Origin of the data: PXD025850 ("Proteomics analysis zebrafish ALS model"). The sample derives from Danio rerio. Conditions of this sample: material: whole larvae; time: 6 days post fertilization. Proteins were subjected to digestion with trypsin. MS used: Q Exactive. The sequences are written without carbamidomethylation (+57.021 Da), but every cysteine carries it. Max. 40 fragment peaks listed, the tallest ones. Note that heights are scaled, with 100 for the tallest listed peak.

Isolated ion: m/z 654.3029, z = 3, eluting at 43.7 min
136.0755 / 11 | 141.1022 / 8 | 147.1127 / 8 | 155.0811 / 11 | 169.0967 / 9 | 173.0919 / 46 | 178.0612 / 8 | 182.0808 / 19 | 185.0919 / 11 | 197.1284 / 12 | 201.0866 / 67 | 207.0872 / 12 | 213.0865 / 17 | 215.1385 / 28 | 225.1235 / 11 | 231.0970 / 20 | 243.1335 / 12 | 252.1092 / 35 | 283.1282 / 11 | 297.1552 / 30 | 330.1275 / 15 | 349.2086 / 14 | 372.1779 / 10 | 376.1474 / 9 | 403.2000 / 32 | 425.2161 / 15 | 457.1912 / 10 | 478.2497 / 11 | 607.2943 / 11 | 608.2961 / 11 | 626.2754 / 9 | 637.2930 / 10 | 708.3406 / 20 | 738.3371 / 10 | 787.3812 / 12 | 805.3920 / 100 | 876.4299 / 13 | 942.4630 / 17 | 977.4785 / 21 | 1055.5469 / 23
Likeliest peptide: AEEPAQQTETAPTEETTK
Assignment confidence: secure
Modifications: none | Elemental formula: C80H129N21O36 | Calculated mass: 1959.8909 Da | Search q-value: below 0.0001 | Taxon: Danio rerio | Measured neutral mass: 1959.887 Da
Identified fragments: internal-PA-CO = 141.1022; y(1) = 147.1127; internal-PA = 169.0967; a(2) = 173.0919; b(2) = 201.0866; internal-TE-H2O = 213.0865; internal-TE = 231.0970; internal-PAQ = 297.1552; b(3) = 330.1275; y(3) = 349.2086; y(7)++ = 403.2000; internal-PAQQ = 425.2161; internal-PTEE = 457.1912; y(4) = 478.2497; y(5) = 607.2943; b(6) = 626.2754; y(6) = 708.3406; y(7)-H2O = 787.3812; y(7) = 805.3920; y(8) = 876.4299; y(9) = 977.4785